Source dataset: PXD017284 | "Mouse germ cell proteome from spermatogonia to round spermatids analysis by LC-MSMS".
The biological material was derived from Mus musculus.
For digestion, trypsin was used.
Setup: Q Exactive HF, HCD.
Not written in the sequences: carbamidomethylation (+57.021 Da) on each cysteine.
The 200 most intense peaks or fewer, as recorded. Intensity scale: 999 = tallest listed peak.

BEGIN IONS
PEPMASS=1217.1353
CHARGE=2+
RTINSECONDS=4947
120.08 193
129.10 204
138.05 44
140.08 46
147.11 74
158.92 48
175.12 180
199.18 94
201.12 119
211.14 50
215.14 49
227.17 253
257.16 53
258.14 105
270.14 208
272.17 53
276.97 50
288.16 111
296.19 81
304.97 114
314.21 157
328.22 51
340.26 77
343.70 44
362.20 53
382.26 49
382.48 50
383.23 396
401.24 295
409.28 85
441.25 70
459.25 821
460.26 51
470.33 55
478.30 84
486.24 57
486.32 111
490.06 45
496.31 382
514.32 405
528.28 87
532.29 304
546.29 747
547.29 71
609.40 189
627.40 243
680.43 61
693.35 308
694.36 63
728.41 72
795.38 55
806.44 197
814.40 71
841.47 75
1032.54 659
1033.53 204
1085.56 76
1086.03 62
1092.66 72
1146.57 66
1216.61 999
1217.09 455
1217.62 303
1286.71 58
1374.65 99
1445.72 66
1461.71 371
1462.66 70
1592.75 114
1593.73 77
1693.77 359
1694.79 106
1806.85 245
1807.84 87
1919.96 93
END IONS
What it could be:
  LLSSLLLTMSNNNPELFSPSQK (confidence 99%)
PTMs: none
Molecular formula: C107H177N27O35S
Error: -2.5 ppm
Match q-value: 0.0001
Source protein: Anaphase-promoting complex subunit 7 (Anapc7, Q9WVM3)
Taxon: Mus musculus
Neutral mass: 2432.256 Da
Explained peaks: {"147.11": "y1", "362.20": "y3", "459.25": "y4", "546.29": "y5", "693.35": "y6", "806.44": "y7", "1032.54": "y9", "1146.57": "y10", "1374.65": "y12", "1461.71": "y13", "1592.75": "y14", "1693.77": "y15", "1806.85": "y16", "1919.96": "y17", "227.17": "b2", "314.21": "b3", "401.24": "b4", "514.32": "b5", "627.40": "b6", "129.10": "y1-H2O", "257.16": "y2-H2O", "258.14": "y2-NH3", "441.25": "y4-H2O", "528.28": "y5-H2O", "296.19": "b3-H2O", "383.23": "b4-H2O", "496.31": "b5-H2O", "609.40": "b6-H2O", "199.18": "a2", "201.12": "internal LS", "215.14": "internal LT", "270.14": "internal LSS-H2O", "288.16": "internal LSS", "328.22": "internal LLT", "340.26": "internal LLL", "120.08": "immonium F", "460.26": "y4+i", "547.29": "y5+i", "694.36": "y6+i", "1807.84": "y16+i"}